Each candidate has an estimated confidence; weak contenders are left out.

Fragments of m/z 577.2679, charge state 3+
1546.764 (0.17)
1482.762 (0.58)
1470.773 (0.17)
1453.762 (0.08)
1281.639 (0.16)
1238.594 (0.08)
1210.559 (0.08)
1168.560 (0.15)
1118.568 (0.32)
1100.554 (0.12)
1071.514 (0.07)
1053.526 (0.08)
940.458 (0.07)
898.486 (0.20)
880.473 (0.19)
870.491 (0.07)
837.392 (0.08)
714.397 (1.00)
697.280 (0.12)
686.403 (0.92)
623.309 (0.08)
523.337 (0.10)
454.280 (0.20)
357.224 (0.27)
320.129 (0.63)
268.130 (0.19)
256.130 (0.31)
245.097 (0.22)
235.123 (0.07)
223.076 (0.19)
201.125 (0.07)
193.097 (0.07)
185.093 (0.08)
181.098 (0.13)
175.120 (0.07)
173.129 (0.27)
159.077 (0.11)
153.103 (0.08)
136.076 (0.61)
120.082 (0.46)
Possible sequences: {"SIRPPYPSYGYEPM[+15.9949]G": "very high"}
Molecular formula: C79H112N18O24S | Explained intensity: 67% | Cleavages seen: 9 of 14 | Protein match: Amelogenin, X isoform (AMELX, Q99217) | Protein positions: 44-58
Peak annotations: 136.08 Y immonium, 159.08 y2-CH4SO, 173.13 a2, 185.09 int(PS), 201.13 b2, 223.08 y2, 245.10 int(PM[+15.9949]), 256.13 y3-CH4SO, 320.13 y3, 357.22 b3, 454.28 b4, 686.40 a6, 714.40 b6, 870.49 a8, 880.47 b8-H2O, 898.49 b8, 1100.55 b10-H2O, 1118.57 b10, 1281.64 b11

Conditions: The sample was prepared from Homo sapiens. The study tests whether LC-MS/MS peptidomics of tooth enamel can estimate the sex of human remains by detecting X- and Y-chromosome amelogenin peptides. Teeth from 23 individuals of different archaeological age, preservation state and tooth generation (deciduous and permanent) were acid-etched and analysed. Two teeth were etched three times in succession; the others were etched once. The sample: material: tooth enamel (archaeological remains). There was no protease digestion in this experiment. Instrument: Q Exactive.